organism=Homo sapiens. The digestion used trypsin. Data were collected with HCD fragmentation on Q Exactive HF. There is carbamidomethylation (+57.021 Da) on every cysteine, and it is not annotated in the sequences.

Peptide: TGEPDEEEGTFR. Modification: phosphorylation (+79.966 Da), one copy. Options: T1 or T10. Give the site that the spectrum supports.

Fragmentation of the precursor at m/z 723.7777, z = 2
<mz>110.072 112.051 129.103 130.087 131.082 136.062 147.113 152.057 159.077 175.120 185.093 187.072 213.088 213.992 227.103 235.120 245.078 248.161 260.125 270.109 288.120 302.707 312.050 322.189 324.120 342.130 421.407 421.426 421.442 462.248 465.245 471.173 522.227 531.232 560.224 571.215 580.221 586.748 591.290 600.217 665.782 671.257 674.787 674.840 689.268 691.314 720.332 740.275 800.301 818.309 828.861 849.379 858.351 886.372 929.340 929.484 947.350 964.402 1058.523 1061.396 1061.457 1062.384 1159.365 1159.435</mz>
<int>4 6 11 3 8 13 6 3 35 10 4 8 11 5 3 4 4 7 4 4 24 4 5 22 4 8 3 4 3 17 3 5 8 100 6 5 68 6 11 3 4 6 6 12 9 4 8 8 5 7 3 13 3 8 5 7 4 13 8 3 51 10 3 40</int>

ion(s): b2 at 159.077, y9²⁺ at 580.221 and y9 at 1159.435 | fits: T10 | does not fit: T1. Modification site T10, peptide TGEPDEEEGT(ph)FR.

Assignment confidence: very high, 99%
Fragment assignments: 175.120 y1, 322.189 y2, 560.224 y4, 689.268 y5, 818.309 y6, 947.350 y7, 1062.384 y8, 1159.435 y9, 580.221 y9²⁺, 159.077 b2, 288.120 b3, 462.248 y4-H3PO4, 591.290 y5-H3PO4, 671.257 y5-H2O, 720.332 y6-H3PO4, 800.301 y6-H2O, 849.379 y7-H3PO4, 929.340 y7-H2O, 964.402 y8-H3PO4, 1061.457 y9-H3PO4, 531.232 y9-H3PO4²⁺, 571.215 y9-H2O²⁺, 270.109 b3-H2O, 740.275 b7-H2O, 131.082 a2, 260.125 a3, 674.787 parent-H3PO4²⁺, 185.093 internal PD-CO, 187.072 internal GE, 213.088 internal PD, 227.103 internal EP, 245.078 internal DE, 324.120 internal EPD-H2O, 342.130 internal EPD, 471.173 internal EPDE, 600.217 internal PDEEE